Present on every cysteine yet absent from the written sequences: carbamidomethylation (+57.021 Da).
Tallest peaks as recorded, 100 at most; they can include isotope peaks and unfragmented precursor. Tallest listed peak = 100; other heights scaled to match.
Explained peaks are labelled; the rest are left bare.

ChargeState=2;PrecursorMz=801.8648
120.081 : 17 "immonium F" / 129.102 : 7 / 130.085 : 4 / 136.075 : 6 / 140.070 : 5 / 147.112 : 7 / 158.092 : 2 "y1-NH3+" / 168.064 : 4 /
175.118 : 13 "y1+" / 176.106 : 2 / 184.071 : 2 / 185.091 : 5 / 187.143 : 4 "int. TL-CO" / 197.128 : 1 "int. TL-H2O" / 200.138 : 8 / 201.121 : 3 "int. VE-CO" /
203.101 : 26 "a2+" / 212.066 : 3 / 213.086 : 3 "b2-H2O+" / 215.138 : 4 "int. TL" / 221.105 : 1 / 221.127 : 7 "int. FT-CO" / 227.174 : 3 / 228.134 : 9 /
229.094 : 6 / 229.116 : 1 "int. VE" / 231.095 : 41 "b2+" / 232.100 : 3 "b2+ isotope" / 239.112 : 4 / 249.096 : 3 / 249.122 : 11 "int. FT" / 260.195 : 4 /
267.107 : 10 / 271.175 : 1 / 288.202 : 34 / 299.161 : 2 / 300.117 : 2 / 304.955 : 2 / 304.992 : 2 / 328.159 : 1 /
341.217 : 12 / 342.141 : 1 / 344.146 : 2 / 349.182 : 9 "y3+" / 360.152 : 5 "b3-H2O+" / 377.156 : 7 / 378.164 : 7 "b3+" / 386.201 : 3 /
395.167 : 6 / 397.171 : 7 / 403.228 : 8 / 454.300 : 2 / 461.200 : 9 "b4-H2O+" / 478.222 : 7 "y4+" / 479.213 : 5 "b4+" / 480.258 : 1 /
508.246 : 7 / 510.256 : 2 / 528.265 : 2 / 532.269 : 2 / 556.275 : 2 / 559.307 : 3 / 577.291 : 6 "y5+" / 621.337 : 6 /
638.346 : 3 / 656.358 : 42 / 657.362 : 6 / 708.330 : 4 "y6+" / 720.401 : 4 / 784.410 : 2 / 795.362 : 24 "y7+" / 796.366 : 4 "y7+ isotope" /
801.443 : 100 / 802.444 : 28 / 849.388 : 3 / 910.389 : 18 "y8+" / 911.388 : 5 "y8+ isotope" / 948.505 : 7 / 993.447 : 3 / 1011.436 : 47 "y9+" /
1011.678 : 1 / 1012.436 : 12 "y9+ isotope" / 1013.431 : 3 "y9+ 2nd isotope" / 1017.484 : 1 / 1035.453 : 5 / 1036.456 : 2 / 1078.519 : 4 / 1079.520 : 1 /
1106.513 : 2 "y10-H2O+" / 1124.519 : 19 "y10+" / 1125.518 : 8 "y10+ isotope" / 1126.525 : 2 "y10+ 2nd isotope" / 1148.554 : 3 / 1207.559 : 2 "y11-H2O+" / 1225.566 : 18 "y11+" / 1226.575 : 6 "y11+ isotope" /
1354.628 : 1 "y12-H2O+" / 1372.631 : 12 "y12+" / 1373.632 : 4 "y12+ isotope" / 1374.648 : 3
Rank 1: TEFTLTDSMVESSR [confident]
Mods: none; Precursor mass error: -5.8 ppm; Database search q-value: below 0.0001; Taxon: Mus musculus; Precursor neutral mass: 1601.715 Da
Another precursor seems to contribute: HEQILVLDPPSDLK (2+, m/z 802.43): 147.112 = y1+ | 260.195 = y2+ | 267.107 = b2+ | 395.167 = b3+ | 508.246 = b4+ | 559.307 = y5+ | 656.358 = y6+ | 720.401 = b6+ | 948.505 = b8+

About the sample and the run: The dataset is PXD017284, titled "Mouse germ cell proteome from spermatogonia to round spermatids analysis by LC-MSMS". Sampled organism(s): Mus musculus. Sample conditions: material: male germ cells; fraction: fraction 1. Digestion of the proteins employed trypsin. Which instrument and fragmentation? Q Exactive HF and HCD.